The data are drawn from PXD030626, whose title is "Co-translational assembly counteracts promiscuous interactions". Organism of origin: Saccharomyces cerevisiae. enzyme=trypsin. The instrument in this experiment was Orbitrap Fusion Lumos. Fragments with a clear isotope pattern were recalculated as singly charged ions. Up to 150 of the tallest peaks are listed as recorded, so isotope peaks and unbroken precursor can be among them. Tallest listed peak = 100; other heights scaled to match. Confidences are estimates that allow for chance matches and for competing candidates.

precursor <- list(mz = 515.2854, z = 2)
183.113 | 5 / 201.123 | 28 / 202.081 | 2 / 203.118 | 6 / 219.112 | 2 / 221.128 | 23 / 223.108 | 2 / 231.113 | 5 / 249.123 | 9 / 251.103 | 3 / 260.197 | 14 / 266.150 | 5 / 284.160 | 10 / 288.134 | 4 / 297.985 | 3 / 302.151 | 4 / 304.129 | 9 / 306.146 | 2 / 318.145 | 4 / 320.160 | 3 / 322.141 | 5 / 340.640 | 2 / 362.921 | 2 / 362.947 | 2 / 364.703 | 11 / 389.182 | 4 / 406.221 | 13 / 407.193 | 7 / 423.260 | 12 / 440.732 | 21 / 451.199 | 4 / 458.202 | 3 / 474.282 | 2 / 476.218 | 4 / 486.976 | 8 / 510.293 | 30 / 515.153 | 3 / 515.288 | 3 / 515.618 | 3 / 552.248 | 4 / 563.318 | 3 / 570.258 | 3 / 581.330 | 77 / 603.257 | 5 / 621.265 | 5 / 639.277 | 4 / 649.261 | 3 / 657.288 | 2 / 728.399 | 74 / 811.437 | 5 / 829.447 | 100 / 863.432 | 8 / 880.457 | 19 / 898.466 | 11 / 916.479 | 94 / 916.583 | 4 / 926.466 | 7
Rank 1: LSTFASYLK (confident)
Modifications: none; Formula: C49H76N10O14; Error: +1.9 ppm; Bond coverage: 7 of 8; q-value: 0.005; Neutral mass: 1028.556 Da; Cleavage: one end was not made by the enzyme
Labelled peaks: 260.197 (y2) | 423.260 (y3) | 510.293 (y4) | 581.330 (y5) | 728.399 (y6) | 364.703 (y6^2) | 829.447 (y7) | 916.479 (y8) | 201.123 (b2) | 563.318 (y5-H2O) | 811.437 (y7-H2O) | 898.466 (y8-H2O) | 183.113 (b2-H2O) | 284.160 (b3-H2O) | 515.288 (precursor^2) | 219.112 (internal FA) | 221.128 (internal TF-CO) | 223.108 (internal SY-CO) | 231.113 (internal TF-H2O) | 249.123 (internal TF) | 251.103 (internal SY) | 288.134 (internal FAS-H2O) | 302.151 (internal TFA-H2O) | 304.129 (internal ASY-H2O) | 306.146 (internal FAS) | 320.160 (internal TFA) | 322.141 (internal ASY) | 407.193 (internal STFA)